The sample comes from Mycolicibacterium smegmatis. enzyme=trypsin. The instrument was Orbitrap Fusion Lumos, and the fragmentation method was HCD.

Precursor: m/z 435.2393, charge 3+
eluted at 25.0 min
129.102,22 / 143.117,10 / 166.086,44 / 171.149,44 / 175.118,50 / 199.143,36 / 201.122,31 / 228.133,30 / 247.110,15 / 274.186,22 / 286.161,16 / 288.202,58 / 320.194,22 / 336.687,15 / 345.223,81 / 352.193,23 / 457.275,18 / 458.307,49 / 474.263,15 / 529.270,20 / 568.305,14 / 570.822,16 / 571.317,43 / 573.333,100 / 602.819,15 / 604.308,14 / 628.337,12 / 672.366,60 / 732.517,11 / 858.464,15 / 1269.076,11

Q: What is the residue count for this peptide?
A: 12 residues.

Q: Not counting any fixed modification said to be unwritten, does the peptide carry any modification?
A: Yes, this peptide carries oxidation on M2.

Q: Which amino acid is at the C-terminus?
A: It is arginine (R).

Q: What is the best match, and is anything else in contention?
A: VM(+15.99)AKDAVDLAVR (high)

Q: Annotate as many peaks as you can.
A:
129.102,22 [unknown] / 143.117,10 [unknown] / 166.086,44 [unknown] / 171.149,44 [unknown] / 175.118,50 [y1] / 199.143,36 [unknown] / 201.122,31 [unknown] / 228.133,30 [unknown] / 247.110,15 [b2] / 274.186,22 [y2] / 286.161,16 [unknown] / 288.202,58 [unknown] / 320.194,22 [unknown] / 336.687,15 [unknown] / 345.223,81 [y3] / 352.193,23 [unknown] / 457.275,18 [unknown] / 458.307,49 [y4] / 474.263,15 [unknown] / 529.270,20 [unknown] / 568.305,14 [b6-CH4SO] / 570.822,16 [y11-CH4SO^2] / 571.317,43 [unknown] / 573.333,100 [y5] / 602.819,15 [y11^2] / 604.308,14 [unknown] / 628.337,12 [unknown] / 672.366,60 [unknown] / 732.517,11 [unknown] / 858.464,15 [y8] / 1269.076,11 [unknown]

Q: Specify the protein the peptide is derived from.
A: Glycerol-3-phosphate dehydrogenase (MSMEG_6761, A0R730), residues 381 to 392 (not unique: other genes encoding it, 1).